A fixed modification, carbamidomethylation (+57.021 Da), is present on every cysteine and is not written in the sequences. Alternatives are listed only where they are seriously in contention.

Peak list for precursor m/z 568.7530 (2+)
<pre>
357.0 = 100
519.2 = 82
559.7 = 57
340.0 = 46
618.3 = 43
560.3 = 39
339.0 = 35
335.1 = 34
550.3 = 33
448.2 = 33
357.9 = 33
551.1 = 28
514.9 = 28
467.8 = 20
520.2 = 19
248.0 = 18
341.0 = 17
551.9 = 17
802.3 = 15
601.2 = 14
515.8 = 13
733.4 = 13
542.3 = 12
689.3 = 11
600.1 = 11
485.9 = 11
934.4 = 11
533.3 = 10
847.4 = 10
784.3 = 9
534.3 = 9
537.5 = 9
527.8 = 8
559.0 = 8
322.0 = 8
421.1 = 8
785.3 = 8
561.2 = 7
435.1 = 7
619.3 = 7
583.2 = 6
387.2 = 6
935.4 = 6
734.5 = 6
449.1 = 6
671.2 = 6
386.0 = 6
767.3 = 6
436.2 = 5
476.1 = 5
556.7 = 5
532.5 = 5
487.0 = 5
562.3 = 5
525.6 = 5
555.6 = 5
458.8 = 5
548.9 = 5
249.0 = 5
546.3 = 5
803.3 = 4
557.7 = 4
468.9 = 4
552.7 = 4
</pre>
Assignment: SDSNDVAICR
Assignment confidence: 99%
PTMs: only the fixed ones | Formula: C43H73N15O19S | Calculated monoisotopic mass: 1135.4928 Da | Error: -1.2 ppm | Intensity explained: 41% | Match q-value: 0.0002
Ion assignments:
519.2,y4
559.7,prec-H2O²⁺
618.3,y5
335.1,y2
448.2,y3
467.8,y8²⁺
520.2,y4+i
802.3,b8
601.2,b6-NH3
733.4,y6
689.3,b7
600.1,b6-H2O
934.4,y8
847.4,y7
784.3,b8-H2O
619.3,y5+i
387.2,b4-NH3
935.4,y8+i
734.5,y6+i
449.1,y3+i
671.2,b7-H2O
803.3,b8+i

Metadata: Only two runs are present: one labelled as a control and one labelled 'PDSSalt', probably a salt treatment or a different sample type. Digestion enzyme: trypsin. Fragmentation type: CID. Fragment tolerance: 0.5 m/z.